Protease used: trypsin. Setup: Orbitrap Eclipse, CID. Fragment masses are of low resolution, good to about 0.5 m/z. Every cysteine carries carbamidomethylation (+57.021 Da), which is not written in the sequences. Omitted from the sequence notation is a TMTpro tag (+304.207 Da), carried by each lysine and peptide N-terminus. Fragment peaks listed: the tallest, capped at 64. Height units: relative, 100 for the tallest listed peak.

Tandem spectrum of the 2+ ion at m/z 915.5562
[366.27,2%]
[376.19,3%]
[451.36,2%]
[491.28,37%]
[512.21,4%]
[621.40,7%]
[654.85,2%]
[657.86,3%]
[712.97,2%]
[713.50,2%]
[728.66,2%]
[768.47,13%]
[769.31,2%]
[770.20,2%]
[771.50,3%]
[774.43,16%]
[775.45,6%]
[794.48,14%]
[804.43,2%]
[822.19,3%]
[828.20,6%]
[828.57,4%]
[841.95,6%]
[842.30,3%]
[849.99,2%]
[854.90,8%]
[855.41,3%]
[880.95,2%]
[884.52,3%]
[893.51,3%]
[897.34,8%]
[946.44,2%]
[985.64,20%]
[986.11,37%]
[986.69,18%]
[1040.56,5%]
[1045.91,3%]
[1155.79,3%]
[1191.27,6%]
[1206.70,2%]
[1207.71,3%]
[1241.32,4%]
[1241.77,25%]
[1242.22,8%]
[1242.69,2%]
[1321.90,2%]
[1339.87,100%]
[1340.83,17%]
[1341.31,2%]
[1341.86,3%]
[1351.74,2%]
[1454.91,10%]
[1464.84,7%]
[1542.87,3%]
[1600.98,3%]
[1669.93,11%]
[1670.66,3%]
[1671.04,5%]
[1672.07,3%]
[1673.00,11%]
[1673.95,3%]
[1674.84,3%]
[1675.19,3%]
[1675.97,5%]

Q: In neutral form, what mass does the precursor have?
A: 1829.098 Da, the result of (m/z minus 1.00728) times 2.

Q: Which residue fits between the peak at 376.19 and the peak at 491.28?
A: Observed difference: 115.09. Matching residue: aspartate (D). Residue mass: 115.03.

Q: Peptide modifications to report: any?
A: No, none.

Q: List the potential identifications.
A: ADPSATVLSVALLLR (confident, 98%)

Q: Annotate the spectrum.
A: 771.50: y7 | 884.52: y8 | 1155.79: y11 | 1339.87: y13 | 1454.91: y14 | 376.19: b1 | 491.28: b2 | 946.44: b7 | 1542.87: b13 | 1321.90: y13-H2O | 1340.83: y13 M+1

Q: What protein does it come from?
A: 3-isopropylmalate dehydrogenase (leuB, A0A291QGM3), residues 293 to 307.

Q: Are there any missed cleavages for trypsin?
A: Missed sites: 0.

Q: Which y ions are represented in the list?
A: y7, y8, y11, y13 and y14.